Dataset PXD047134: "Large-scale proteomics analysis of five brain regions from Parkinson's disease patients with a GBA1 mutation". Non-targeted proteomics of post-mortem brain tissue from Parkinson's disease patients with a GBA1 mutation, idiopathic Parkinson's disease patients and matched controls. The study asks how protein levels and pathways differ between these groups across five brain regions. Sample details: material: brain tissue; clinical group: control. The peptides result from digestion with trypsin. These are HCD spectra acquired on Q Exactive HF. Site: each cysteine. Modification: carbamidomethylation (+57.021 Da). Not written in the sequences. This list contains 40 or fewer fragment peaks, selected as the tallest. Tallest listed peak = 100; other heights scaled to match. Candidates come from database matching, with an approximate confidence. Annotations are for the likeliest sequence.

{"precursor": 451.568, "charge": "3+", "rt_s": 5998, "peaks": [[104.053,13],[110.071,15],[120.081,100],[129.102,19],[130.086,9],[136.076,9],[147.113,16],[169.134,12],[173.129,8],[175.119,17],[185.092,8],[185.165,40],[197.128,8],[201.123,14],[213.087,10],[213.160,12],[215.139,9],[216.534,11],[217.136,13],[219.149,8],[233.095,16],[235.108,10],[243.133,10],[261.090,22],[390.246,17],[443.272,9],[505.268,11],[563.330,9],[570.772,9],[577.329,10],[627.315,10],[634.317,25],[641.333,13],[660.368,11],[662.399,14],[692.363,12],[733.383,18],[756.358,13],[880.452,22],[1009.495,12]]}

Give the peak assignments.
104.053 immonium M, 120.081 immonium F, 129.102 y1-H2O, 130.086 y1-NH3, 147.113 y1, 185.165 a2, 213.160 b2, 233.095 int. ME-CO, 261.090 int. ME, 390.246 y3, 505.268 y4, 570.772 y9++, 627.315 y10++, 634.317 y5, 733.383 y6, 880.452 y7, 1009.495 y8

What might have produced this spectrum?
  VLMEFVEN[Deamidated]SRK, secure

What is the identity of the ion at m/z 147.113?
m/z 147.113, ion y1, the last residue (K), charge 1+.

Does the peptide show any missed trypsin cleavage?
Cleavage was missed after R10, for a total of 1.

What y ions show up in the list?
y1, y3, y4, y5, y6, y7, y8, y9 and y10.